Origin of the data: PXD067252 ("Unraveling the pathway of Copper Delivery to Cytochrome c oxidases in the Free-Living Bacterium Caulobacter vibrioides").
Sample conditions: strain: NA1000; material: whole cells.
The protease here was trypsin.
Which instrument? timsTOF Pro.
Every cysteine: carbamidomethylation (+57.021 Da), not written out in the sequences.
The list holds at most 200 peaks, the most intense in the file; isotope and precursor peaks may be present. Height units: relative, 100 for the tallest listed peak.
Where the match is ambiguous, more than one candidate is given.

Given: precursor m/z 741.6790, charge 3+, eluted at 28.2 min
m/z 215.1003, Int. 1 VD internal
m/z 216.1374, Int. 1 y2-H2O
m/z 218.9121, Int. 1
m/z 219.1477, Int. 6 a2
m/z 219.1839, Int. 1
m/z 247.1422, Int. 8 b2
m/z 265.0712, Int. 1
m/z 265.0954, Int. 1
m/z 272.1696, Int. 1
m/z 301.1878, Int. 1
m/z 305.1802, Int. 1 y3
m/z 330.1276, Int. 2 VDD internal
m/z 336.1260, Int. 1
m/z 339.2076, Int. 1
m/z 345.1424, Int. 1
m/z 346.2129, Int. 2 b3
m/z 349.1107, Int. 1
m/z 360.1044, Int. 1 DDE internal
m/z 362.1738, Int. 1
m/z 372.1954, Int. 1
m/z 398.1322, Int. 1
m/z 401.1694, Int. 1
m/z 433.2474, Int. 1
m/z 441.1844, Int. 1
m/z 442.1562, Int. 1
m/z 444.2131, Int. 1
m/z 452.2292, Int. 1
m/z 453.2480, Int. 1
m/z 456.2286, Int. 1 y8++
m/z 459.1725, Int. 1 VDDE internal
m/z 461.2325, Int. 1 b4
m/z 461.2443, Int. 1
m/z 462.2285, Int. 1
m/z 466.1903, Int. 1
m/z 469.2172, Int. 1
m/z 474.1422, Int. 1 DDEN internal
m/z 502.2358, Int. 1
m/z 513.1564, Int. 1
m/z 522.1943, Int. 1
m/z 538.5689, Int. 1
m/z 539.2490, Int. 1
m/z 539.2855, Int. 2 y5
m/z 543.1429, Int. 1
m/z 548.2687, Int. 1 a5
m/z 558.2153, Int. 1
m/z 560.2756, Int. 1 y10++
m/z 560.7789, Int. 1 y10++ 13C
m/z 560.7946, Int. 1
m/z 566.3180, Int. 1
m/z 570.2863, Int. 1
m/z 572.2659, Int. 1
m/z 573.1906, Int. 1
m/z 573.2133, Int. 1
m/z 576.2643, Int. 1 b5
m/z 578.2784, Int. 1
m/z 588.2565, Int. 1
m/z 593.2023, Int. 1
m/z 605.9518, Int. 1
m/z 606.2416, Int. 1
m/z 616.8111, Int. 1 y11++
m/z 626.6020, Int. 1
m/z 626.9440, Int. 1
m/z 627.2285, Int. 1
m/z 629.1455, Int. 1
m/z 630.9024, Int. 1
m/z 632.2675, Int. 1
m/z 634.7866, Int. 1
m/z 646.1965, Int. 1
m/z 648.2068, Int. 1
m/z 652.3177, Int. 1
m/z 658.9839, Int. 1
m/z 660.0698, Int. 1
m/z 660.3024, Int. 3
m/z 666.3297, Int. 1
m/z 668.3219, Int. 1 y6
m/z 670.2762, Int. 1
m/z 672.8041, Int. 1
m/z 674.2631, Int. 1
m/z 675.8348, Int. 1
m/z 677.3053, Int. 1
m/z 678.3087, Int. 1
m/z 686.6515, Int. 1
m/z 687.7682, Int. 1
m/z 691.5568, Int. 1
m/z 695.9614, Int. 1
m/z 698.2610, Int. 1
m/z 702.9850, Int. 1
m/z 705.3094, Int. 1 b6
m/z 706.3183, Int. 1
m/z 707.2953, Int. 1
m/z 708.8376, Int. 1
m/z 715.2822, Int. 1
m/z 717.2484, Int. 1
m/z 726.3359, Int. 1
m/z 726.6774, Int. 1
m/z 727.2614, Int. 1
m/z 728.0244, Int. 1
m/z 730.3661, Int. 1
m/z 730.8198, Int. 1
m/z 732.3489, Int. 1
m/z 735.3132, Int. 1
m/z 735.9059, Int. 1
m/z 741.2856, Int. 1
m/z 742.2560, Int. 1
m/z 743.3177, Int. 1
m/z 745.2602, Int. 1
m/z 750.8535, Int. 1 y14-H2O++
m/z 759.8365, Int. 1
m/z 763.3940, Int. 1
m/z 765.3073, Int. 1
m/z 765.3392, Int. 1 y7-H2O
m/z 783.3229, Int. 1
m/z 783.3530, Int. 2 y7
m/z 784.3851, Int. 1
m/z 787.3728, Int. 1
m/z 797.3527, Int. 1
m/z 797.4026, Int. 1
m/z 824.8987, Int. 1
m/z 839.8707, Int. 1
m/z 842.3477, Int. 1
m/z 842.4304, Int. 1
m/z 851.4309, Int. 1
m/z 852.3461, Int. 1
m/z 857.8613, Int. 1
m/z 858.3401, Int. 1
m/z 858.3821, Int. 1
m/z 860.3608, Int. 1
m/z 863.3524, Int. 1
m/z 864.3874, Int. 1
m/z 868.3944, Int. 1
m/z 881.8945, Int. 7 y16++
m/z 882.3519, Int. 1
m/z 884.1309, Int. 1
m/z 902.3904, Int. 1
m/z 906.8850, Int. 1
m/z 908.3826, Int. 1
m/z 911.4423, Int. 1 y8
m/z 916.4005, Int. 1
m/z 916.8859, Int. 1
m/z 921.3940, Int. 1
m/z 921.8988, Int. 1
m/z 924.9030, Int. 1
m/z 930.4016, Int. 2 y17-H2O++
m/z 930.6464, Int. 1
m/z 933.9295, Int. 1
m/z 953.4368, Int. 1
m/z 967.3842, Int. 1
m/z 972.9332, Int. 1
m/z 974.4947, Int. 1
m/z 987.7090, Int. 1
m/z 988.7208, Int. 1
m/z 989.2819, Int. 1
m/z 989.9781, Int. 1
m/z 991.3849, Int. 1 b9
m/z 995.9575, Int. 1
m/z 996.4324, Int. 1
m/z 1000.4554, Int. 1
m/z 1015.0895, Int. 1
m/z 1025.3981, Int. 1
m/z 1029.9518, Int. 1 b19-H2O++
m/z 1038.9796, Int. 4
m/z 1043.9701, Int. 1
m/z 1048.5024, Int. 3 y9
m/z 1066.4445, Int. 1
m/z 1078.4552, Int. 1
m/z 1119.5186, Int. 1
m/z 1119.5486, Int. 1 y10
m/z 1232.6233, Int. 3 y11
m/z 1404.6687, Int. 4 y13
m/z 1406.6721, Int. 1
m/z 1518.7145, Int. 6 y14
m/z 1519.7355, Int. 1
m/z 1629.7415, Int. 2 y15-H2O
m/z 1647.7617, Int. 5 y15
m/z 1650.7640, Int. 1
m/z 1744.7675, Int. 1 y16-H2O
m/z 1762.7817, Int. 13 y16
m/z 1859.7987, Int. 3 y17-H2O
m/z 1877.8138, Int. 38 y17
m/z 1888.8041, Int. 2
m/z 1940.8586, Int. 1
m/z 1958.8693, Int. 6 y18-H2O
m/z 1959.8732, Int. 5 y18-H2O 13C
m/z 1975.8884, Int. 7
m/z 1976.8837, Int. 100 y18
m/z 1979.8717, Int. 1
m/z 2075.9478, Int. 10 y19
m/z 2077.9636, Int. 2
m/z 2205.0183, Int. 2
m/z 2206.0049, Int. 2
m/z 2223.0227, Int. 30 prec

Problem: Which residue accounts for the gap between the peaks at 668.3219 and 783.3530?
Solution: gap=115.0311; residue=aspartate (D); residue mass=115.0269

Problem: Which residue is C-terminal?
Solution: K = lysine.

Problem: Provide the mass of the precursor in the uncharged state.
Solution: The neutral mass is 2222.015 Da, from (m/z − 1.00728) × 3.

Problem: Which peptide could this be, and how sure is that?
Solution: FVVDDENGDLAHKDESFASK
Confidence: 99%

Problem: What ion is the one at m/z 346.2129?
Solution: Assignment for m/z 346.2129: b3, i.e. the first 3 residues (FVV), charge 1+.

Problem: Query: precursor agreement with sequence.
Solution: A theoretical m/z of 741.6782 puts the error at +1.1 ppm.